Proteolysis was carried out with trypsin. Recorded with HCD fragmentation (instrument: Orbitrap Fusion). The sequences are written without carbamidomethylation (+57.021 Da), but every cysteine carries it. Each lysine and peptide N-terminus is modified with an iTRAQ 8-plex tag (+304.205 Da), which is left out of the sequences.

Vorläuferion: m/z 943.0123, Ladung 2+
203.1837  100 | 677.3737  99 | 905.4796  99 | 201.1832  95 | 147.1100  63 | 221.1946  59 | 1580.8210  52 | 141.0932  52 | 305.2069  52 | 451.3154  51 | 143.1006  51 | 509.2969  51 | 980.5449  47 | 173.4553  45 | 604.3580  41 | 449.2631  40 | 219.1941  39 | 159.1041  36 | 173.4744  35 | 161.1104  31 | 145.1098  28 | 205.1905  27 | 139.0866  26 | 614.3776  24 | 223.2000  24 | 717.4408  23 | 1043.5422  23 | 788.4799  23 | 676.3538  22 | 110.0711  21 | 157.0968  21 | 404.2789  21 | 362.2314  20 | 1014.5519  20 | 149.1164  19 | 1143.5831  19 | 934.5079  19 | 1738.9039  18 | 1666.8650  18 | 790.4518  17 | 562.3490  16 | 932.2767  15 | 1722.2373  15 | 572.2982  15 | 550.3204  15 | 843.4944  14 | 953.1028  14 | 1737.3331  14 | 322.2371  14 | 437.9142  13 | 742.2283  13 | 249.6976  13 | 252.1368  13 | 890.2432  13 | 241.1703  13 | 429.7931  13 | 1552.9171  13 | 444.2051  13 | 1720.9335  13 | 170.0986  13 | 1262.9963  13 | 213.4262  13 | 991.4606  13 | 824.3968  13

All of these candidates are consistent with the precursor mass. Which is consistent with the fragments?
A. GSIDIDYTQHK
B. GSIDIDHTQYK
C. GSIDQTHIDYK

B

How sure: 99%
Peak annotations:
451.3154,y1+ +K
614.3776,y2+ +Y
843.4944,y4+ +TQ
980.5449,y5+ +H
362.2314,b1+ +G
449.2631,b2+ +S
562.3490,b3+ +I
677.3737,b4+ +D
790.4518,b5+ +I
905.4796,b6+ +D
1143.5831,b8+ +HT
572.2982,b8++
934.5079,precursor-NH3++
110.0711,immonium H